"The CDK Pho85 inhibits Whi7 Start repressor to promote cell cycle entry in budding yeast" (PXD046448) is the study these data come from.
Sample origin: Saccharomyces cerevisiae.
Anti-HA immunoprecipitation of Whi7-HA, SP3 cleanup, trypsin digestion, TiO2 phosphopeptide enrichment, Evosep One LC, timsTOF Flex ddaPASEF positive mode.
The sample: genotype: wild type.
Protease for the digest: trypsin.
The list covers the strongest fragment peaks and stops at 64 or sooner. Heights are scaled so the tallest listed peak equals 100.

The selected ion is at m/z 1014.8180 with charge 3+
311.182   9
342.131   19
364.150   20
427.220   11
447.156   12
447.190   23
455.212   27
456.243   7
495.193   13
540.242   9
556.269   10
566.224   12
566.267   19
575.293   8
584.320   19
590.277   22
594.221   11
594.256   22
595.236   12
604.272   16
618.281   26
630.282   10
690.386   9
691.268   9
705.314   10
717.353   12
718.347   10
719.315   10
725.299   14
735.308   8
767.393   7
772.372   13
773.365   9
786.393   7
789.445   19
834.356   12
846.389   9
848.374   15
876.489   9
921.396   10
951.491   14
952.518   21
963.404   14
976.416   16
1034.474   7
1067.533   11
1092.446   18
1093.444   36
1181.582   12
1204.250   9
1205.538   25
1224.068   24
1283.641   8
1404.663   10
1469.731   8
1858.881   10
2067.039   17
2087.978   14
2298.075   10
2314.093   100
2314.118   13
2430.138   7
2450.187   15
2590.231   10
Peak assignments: 705.314: y6 | 834.356: y7 +E | 963.404: y8 +E | 1092.446: y9 +E | 1205.538: y10 +I | 2067.039: y19 | 447.156: b4 | 594.221: b5 +F | 691.268: b6 +P | 976.416: b9 +SPT | 594.256: y10-H2O++
Rank 1: N[Deamidated]AEMFPSPTPPLVSPTAVIEEENDDSVR (probable)
Error: +4.8 ppm
Bond coverage: 9 of 27
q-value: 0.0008
Protein: Protein SRL3 (SRL3, P36167)
Position in protein: 92-119
Species: Saccharomyces cerevisiae
Precursor neutral mass: 3041.432 Da
Stretches of unproven order: N1-M4, S7-T9, P10-V18, N23-R28